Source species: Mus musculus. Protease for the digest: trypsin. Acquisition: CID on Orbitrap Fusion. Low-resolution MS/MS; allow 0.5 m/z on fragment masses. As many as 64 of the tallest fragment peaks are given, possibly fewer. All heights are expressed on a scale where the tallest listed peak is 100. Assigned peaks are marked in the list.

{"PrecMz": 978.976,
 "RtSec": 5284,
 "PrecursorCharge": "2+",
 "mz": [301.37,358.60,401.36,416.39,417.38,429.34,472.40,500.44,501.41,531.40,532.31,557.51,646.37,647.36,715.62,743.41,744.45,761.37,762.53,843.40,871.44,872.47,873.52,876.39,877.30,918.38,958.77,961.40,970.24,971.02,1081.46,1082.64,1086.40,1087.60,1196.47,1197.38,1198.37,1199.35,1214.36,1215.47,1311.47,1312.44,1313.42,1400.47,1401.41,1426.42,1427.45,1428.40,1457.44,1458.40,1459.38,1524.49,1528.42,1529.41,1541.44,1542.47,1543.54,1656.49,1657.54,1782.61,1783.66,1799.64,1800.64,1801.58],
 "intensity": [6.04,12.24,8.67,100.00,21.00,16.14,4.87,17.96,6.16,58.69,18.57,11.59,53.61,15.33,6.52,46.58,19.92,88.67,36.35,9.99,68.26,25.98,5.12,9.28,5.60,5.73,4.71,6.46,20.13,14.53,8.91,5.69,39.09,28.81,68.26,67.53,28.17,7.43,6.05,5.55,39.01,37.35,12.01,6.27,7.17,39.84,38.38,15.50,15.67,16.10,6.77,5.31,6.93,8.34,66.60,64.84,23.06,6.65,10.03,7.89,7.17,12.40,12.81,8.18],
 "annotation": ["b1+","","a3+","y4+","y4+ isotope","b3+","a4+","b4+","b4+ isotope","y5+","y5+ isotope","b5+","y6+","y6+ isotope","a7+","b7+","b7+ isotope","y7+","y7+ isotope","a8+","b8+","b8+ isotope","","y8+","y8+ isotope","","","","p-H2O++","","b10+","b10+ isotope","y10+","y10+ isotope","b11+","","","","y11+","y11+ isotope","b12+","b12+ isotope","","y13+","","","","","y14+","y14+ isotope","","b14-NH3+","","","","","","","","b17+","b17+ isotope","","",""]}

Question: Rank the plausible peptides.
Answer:
#1 [+229.1629]-AGAAGGEQPLDDDDGLAR | 0.99

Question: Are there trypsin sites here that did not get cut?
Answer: Missed cleavages: none.

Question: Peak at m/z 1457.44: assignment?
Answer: The ion y14+ gives the peak at m/z 1457.44; it corresponds to the last 14 residues (GGEQPLDDDDGLAR), charge 1+.